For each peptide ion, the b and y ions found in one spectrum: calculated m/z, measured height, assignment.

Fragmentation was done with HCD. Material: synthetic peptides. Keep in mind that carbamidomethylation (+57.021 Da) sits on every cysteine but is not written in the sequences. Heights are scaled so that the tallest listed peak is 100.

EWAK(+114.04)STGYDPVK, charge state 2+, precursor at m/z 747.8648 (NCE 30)
866.425 <100> "y8+" | 343.234 <65> "y3+" | 1179.600 <38> "y10+" | 1108.563 <28> "y9+" | 779.393 <27> "y7+" |
678.346 <22> "y6+" | 590.304 <20> "y10++" | 147.113 <15> "y1+" | 316.129 <13> "b2+" | 458.261 <13> "y4+" |
554.785 <12> "y9++" | 683.344 <6> "y11++" | 629.304 <5> "b4+" | 621.324 <4> "y5+" | 246.181 <3> "y2+" |
387.166 <3> "b3+" | 1152.496 <3> "b9+"

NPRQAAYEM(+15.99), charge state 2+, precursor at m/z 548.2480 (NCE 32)
166.053 <100> "y1+" | 638.337 <66> "b6+" | 801.400 <63> "b7+" | 930.443 <56> "b8+" | 295.096 <16> "y2+" |
567.300 <16> "b5+" | 458.159 <9> "y3+" | 319.672 <7> "b6++" | 368.204 <6> "b3+" | 496.263 <5> "b4+"

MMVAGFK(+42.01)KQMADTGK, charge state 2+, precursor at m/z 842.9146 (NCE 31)
263.088 <100> "b2+" | 305.182 <66> "y3+" | 878.440 <58> "y8+" | 662.340 <55> "y12++" | 711.874 <55> "y13++" |
1252.635 <55> "y11+" | 1323.673 <53> "y12+" | 362.157 <47> "b3+" | 147.113 <39> "y1+" | 1195.614 <22> "y10+" |
1048.546 <20> "y9+" | 204.134 <19> "y2+" | 750.345 <19> "y7+" | 622.286 <16> "y6+" | 626.821 <16> "y11++" |
491.246 <15> "y5+" | 420.209 <12> "y4+"

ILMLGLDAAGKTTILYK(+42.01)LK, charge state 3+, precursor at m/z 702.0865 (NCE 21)
939.542 <100> "y17++" | 817.480 <46> "y15++" | 874.022 <30> "y16++" | 227.175 <22> "b2+" | 996.084 <14> "y18++" |
358.216 <10> "b3+" | 706.450 <6> "y5+" | 732.427 <5> "y13++" | 788.969 <5> "y14++" | 593.366 <4> "y4+" |
471.300 <3> "b4+" | 819.534 <3> "y6+" | 147.113 <2> "y1+" | 643.363 <2> "b13++" | 674.914 <2> "y12++" |
699.905 <2> "b14++" | 756.447 <2> "b15++" | 1021.629 <2> "y8+"

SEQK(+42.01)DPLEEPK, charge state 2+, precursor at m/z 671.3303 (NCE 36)
712.388 <100> "y6+" | 244.166 <71> "y2+" | 827.415 <34> "y7+" | 217.082 <29> "b2+" | 997.520 <19> "y8+" |
502.251 <15> "y4+" | 147.113 <13> "y1+" | 373.208 <12> "y3+" | 345.140 <9> "b3+" | 615.335 <9> "y5+" |
515.246 <6> "b4+" | 356.697 <5> "y6++" | 1125.579 <4> "y9+" | 308.171 <1> "y5++" | 630.273 <1> "b5+"

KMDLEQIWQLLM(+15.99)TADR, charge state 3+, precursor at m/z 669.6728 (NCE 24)
609.266 <100> "y5+" | 722.350 <98> "y6+" | 858.439 <94> "b7+" | 835.434 <73> "y7+" | 462.231 <49> "y4+" |
586.792 <45> "b9++" | 643.334 <45> "b10++" | 859.436 <43> "b14++" | 963.493 <37> "y8+" | 745.355 <31> "b6+" |
575.290 <27> "y9++" | 522.763 <25> "b8++" | 1044.518 <25> "b8+" | 1172.577 <25> "b9+" | 361.679 <18> "y6++" |
418.221 <18> "y7++" | 1285.661 <18> "b10+" | 175.119 <14> "y1+" | 290.146 <14> "y2+" | 361.183 <14> "y3+" |
617.296 <14> "b5+" | 1149.572 <12> "y9+" | 482.250 <10> "y8++" | 488.254 <10> "b4+" | 305.137 <6> "y5++" |
429.723 <6> "b7++" | 699.876 <6> "b11++" | 773.394 <6> "b12++" | 373.181 <4> "b6++" | 823.918 <4> "b13++" |
874.438 <4> "y14++" | 375.170 <2> "b3+" | 695.861 <2> "y11++" | 1398.745 <2> "b11+"

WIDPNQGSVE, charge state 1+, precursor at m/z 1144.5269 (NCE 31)
730.337 <100> "y7+" | 519.241 <25> "y5+" | 415.198 <22> "b3+" | 754.352 <20> "b6+" | 845.364 <17> "y8+" |
626.293 <12> "b5+" | 811.373 <10> "b7+" | 633.284 <8> "y6+" | 898.405 <8> "b8+" | 997.474 <6> "b9+" |
300.171 <5> "b2+" | 247.129 <4> "y2+" | 148.060 <2> "y1+" | 334.161 <2> "y3+" | 391.182 <2> "y4+"

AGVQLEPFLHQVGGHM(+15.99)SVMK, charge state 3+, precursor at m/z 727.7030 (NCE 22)
792.395 <100> "y14++" | 913.458 <89> "y16++" | 856.916 <61> "y15++" | 977.487 <32> "y17++" | 228.134 <16> "b3+" |
356.193 <16> "b4+" | 598.320 <16> "b6+" | 469.277 <13> "b5+" | 613.792 <7> "y11++" | 862.391 <7> "y8+" |
660.359 <4> "b12++" | 743.868 <4> "y13++" | 961.459 <4> "y9+" | 670.334 <3> "y12++" | 1017.998 <3> "b19++" |
147.113 <2> "y1+" | 952.478 <2> "b18++" | 1226.577 <2> "y11+" | 546.795 <1> "b10++" | 805.370 <1> "y7+" |
1027.021 <1> "y18++" | 1055.532 <1> "y19++" | 1089.518 <1> "y10+"